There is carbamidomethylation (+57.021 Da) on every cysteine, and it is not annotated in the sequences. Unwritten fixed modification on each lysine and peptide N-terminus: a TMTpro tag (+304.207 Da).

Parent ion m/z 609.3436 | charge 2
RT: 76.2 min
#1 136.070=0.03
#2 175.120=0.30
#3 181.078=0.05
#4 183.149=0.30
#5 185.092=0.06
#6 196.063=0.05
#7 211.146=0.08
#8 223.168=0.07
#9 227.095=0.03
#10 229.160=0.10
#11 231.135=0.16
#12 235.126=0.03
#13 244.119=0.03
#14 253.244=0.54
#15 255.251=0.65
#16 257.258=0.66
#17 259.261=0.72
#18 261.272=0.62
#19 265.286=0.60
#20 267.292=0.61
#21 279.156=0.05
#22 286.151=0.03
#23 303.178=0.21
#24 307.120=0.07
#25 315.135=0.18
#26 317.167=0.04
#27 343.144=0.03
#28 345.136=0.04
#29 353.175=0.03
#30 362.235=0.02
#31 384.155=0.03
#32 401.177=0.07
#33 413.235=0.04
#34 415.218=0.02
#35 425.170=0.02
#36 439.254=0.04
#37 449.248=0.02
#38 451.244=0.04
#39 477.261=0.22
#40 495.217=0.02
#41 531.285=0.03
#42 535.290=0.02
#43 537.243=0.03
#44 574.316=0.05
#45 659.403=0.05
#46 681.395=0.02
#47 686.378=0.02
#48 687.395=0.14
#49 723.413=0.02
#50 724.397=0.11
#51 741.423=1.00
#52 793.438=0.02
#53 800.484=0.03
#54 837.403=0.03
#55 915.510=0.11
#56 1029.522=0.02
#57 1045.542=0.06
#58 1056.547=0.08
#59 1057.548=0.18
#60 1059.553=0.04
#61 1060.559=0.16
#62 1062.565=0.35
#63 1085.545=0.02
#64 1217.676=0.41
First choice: GDPLLDQR [high, 99%]
Elemental formula: C46[13C]7H89N13[15N]2O17 | Error: -0.8 ppm | Bonds covered: 7 of 7 | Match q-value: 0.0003 | Neutral mass: 1216.673 Da | Residues whose order the peaks leave open: none
Assignments:
175.120 → y1
303.178 → y2
531.285 → y4
741.423 → y6
362.235 → b1
477.261 → b2
574.316 → b3
687.395 → b4
800.484 → b5
915.510 → b6
286.151 → y2-NH3
401.177 → y3-NH3
723.413 → y6-H2O
724.397 → y6-NH3
659.403 → a4
1217.676 → parent
439.254 → int DPLL

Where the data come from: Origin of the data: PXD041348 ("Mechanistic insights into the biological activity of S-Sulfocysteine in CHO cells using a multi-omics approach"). The material is from Cricetulus griseus. Recorded for this sample: run type: fraction series; strain: CHO-K1 GS; material: cells; extract: tryptic peptides, high pH reversed-phase fraction; fraction: fraction 1. Enzyme used for proteolysis: trypsin. The instrument was timsTOF Pro.